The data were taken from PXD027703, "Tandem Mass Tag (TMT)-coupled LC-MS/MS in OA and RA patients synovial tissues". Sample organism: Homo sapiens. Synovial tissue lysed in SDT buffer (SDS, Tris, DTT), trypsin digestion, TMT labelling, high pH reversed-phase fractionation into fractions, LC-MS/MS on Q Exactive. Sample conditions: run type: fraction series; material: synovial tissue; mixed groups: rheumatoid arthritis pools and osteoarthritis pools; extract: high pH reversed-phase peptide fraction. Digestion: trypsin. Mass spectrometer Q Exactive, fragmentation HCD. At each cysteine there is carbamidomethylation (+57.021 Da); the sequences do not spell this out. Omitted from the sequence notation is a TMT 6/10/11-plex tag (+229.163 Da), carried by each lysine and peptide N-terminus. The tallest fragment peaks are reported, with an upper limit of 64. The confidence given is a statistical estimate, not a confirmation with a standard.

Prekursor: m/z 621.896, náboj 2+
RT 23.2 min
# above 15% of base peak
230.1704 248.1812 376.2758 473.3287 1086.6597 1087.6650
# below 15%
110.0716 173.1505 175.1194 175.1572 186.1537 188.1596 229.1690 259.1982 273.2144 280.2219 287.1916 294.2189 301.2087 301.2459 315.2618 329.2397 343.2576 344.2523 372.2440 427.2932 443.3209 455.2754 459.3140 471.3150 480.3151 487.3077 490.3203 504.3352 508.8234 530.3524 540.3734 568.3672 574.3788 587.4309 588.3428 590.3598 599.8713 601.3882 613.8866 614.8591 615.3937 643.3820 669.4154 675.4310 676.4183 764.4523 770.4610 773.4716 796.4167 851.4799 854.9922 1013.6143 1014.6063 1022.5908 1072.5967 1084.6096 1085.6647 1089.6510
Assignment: GPALTTPK (prob. 99%)
Modified residues: only the fixed ones
Formula: C51[13C]8H101N11[15N]2O15
Calculated mass: 1241.7749 Da
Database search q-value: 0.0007
Protein's organism: Homo sapiens
Precursor neutral mass: 1241.777 Da
Residues the ladder does not order: P2-A3
Annotated peaks: 230.1704 = whole tag, 259.1982 = a1, 287.1916 = b1, 376.2758 = y1, 427.2932 = a3, 455.2754 = b3, 473.3287 = y2, 540.3734 = a4, 568.3672 = b4, 574.3788 = y3, 669.4154 = b5, 675.4310 = y4, 770.4610 = b6